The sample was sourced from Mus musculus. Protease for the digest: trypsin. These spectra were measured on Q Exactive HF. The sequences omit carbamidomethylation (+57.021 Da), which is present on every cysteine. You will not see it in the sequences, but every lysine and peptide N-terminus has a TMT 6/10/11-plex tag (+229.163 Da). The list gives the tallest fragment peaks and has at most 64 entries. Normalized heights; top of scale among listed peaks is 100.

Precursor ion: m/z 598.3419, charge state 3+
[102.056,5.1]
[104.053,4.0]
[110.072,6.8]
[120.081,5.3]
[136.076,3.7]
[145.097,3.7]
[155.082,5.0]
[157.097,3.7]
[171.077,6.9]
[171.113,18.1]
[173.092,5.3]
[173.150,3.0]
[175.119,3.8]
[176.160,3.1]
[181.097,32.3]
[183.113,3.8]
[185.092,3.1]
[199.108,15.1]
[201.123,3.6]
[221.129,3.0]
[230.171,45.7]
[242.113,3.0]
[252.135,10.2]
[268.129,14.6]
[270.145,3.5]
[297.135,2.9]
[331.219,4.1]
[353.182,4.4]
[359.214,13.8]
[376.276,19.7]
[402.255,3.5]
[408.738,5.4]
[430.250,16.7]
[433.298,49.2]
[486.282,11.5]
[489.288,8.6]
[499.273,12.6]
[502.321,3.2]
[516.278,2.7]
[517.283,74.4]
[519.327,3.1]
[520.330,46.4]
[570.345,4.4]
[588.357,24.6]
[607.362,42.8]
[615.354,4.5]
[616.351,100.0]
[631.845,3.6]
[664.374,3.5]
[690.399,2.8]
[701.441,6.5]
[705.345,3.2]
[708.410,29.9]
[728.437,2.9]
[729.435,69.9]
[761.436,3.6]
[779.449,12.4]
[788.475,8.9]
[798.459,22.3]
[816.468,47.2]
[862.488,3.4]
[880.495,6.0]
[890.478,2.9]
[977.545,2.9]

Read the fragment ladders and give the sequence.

The neutral mass calculated from the precursor m/z 598.3419 and charge 3+ is 1792.004 Da.

The y ladder begins at 19.018 (water plus a proton) and is read from the C-terminus:
y1 376.276: +357.258 = K(+229.16)
y2 433.298: +57.022 = G
y3 520.330: +87.032 = S
y4 607.362: +87.032 = S
y5 708.410: +101.048 = T
y6 779.449: +71.039 = A
y7 880.495: +101.046 = T
y8 977.545: +97.050 = P
Going from the last y ion to the whole peptide (MH+): 815.47 = a gap of unknown composition

b ions: N-terminus first, starting mass one proton (1.007):
b1 359.214: +358.207 = E with the terminal +229.16
b2 430.250: +71.036 = A
b3 517.283: +87.033 = S
b4 616.351: +99.068 = V
b5 729.435: +113.084 = L/I
b6 816.468: +87.033 = S

For the matched peptide, EASVLSPTATSSGK, the calculated mass is 1791.998 Da. The ladders do not distinguish L from I.

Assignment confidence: 99%
Fragment annotation:
- 616.351: b4
- 517.283: b3
- 729.435: b5
- 433.298: y2
- 816.468: b6
- 520.330: y3
- 230.171: cleaved tag
- 607.362: y4
- 181.097: int. PT-H2O
- 708.410: y5
- 588.357: a4
- 798.459: b6-H2O
- 376.276: y1
- 171.113: int. PT-CO
- 430.250: b2
- 199.108: int. PT
- 359.214: b1
- 499.273: b3-H2O
- 779.449: y6
- 252.135: int. PTA-H2O
- 788.475: a6
- 489.288: a3
- 701.441: a5
- 880.495: y7
- 173.092: int. TA
- 102.056: E immonium
- 155.082: int. TA-H2O
- 331.219: a1
- 183.113: int. LS-H2O
- 145.097: int. TA-CO
- 157.097: int. SP-CO
- 761.436: y6-H2O
- 201.123: int. LS
- 402.255: a2
- 270.145: int. PTA
- 862.488: y7-H2O
- 502.321: y3-H2O
- 185.092: int. SP
- 977.545: y8
- 690.399: y5-H2O